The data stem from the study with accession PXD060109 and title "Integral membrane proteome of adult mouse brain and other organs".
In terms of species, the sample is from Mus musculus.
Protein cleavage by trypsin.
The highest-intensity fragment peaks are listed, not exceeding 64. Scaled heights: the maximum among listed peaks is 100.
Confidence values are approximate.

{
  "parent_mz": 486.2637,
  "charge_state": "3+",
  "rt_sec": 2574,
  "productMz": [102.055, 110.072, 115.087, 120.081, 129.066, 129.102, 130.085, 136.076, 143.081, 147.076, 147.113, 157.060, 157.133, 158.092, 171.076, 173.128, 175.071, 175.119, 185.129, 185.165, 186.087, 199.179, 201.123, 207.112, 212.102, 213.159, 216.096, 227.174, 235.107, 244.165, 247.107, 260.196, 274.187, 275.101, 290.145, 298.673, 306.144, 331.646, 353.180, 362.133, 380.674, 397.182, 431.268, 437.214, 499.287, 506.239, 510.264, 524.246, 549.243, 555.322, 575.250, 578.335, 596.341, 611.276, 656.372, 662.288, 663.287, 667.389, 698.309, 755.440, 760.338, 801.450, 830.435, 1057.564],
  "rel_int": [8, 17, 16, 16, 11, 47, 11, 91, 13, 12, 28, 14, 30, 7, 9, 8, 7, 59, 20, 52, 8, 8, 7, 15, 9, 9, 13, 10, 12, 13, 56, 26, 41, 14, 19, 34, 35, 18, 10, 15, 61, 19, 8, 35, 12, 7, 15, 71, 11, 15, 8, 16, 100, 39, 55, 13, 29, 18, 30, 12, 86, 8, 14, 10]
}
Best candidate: LANTSNTVTSAHIK, probable, 90%
PTMs: none
Chemical formula: C61H105N19O22
Calculated monoisotopic mass: 1455.7682 Da
Explained intensity: 18%
Bonds covered: 7 of 13
Precursor neutral mass: 1455.769 Da
Interpreted peaks:
  147.113 y1
  260.196 y2
  555.322 y5
  656.372 y6
  755.440 y7
  1057.564 y10
  185.129 b2
  129.102 y1-18
  130.085 y1-17
  157.133 a2
  110.072 imm. H